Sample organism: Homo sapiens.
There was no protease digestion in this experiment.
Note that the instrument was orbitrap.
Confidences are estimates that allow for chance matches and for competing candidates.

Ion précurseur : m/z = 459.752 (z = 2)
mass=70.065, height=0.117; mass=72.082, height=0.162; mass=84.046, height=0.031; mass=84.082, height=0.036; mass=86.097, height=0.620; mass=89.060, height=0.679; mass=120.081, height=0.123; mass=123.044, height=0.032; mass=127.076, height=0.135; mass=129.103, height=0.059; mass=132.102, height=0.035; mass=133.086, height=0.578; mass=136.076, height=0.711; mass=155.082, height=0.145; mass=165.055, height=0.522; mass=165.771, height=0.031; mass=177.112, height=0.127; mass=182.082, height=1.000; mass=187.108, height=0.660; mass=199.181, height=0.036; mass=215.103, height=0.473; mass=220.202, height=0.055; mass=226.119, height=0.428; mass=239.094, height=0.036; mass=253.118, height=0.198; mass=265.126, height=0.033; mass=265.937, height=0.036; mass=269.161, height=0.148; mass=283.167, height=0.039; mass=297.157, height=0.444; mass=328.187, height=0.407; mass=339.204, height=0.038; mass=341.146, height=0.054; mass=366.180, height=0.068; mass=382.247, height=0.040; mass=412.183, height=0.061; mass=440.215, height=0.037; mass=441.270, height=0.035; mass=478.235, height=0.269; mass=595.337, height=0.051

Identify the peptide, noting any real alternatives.
DVILPGAAY (very strong)

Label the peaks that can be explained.
imm. P at 70.065, imm. V at 72.082, imm. L/I at 86.097, imm. Y at 136.076, internal PG at 155.082, y1 at 182.082, a2 at 187.108, b2 at 215.103, internal PGA at 226.119, y2 at 253.118, internal PGAA at 297.157, b3 at 328.187, internal LPGA at 339.204, b4 at 441.270, y5 at 478.235

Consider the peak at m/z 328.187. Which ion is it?
m/z 328.187 is b3: the first 3 residues (DVI), charge 1+.

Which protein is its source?
NADH-ubiquinone oxidoreductase 75 kDa subunit, mitochondrial (NDUFS1, P28331), residues 581 to 589.

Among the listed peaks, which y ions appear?
y1, y2 and y5.